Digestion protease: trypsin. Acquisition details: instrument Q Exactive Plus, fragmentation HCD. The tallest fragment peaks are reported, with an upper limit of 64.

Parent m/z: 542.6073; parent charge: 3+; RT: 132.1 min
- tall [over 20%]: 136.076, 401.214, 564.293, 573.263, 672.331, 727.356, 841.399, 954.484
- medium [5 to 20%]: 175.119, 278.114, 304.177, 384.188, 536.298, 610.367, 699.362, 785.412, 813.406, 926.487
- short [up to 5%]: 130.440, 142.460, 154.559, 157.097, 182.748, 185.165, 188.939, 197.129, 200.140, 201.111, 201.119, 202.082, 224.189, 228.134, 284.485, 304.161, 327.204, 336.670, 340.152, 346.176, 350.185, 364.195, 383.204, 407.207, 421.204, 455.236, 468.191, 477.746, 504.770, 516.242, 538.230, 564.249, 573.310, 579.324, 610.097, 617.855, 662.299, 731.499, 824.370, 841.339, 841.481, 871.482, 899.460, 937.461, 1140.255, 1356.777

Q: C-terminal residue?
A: Arginine [R].

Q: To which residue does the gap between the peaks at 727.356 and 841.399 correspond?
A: A residue mass of 114.043, that of asparagine (N), matches the observed gap of 114.043.

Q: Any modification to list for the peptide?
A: No reportable modification.

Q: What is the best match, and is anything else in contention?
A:
  RFPYYNIVGDPER 0.99

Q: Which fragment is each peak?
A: y(1) = 175.119, y(2) = 304.161, y(3) = 401.214, y(3) 2+ = 201.111, y(4) = 516.242, y(5) = 573.263, y(6) = 672.331, y(6) 2+ = 336.670, y(7) = 785.412, y(8) = 899.460, b(2) = 304.177, b(3) 2+ = 201.119, b(4) = 564.293, b(5) = 727.356, b(6) = 841.399, b(6) 2+ = 421.204, b(7) = 954.484, b(7) 2+ = 477.746, y(3)-H2O = 383.204, y(3)-NH3 = 384.188, b(6)-NH3 = 824.370, b(7)-NH3 = 937.461, a(4) = 536.298, a(5) = 699.362, a(7) = 926.487, precursor 2+ = 813.406, internal VG = 157.097, internal NI-CO = 200.140, internal NI = 228.134, internal YN = 278.114, internal NIV = 327.204, internal PYYN = 538.230, imm Y = 136.076

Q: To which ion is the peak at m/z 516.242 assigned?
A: m/z 516.242 = y(4); the last 4 residues (DPER), charge 1+.

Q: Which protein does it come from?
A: Hypoxia up-regulated protein 1 (Grp170, O46067), residues 106 to 118 (other genes whose proteins hold it: 1).

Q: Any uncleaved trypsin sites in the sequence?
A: Uncut after R1; total 1.